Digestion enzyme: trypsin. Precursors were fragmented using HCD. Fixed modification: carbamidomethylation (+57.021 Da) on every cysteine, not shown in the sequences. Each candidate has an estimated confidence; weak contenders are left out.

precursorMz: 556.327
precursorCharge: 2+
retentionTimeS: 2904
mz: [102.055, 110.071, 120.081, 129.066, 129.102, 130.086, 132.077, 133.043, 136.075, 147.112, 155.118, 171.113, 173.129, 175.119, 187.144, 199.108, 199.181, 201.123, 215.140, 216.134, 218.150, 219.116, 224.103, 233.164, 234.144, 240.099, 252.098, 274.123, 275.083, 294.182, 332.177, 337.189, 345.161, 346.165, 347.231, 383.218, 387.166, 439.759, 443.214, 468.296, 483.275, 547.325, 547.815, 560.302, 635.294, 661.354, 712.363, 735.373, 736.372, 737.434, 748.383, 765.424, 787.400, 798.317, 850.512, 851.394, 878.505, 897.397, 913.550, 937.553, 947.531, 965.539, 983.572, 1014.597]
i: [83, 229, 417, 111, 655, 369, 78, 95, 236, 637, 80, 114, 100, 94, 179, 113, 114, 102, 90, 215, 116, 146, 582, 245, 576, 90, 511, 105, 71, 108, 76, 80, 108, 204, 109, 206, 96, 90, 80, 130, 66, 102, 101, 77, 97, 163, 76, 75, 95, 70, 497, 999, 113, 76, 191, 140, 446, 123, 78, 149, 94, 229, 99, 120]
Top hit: PTLRPAEISK
Confidence: secure
Competing matches: nothing close
PTMs: none
Elemental formula: C49H86N14O15
Theoretical neutral mass: 1110.6397 Da
Explained intensity: 54%
Backbone bonds with an ion: 6 of 9
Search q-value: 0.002
Observed mass: 1110.639 Da
Residues whose order the peaks leave open: L3-R4, P5-E7
Identified fragments: 102.055 -> imm. E | 129.102 -> y1-H2O | 130.086 -> y1-NH3 | 147.112 -> y1 | 171.113 -> a2 | 173.129 -> IS-CO internal | 187.144 -> TL-CO internal | 199.108 -> b2 | 201.123 -> IS internal | 215.140 -> TL internal | 216.134 -> y2-H2O | 234.144 -> y2 | 294.182 -> b3-H2O | 347.231 -> y3 | 383.218 -> b7^2+ | 439.759 -> b8^2+ | 468.296 -> b4 | 483.275 -> b9^2+ | 547.325 -> precursor-H2O^2+ | 547.815 -> precursor-NH3^2+ | 737.434 -> a7 | 765.424 -> b7 | 850.512 -> a8 | 878.505 -> b8 | 913.550 -> y8 | 937.553 -> a9 | 947.531 -> b9-H2O | 965.539 -> b9 | 1014.597 -> y9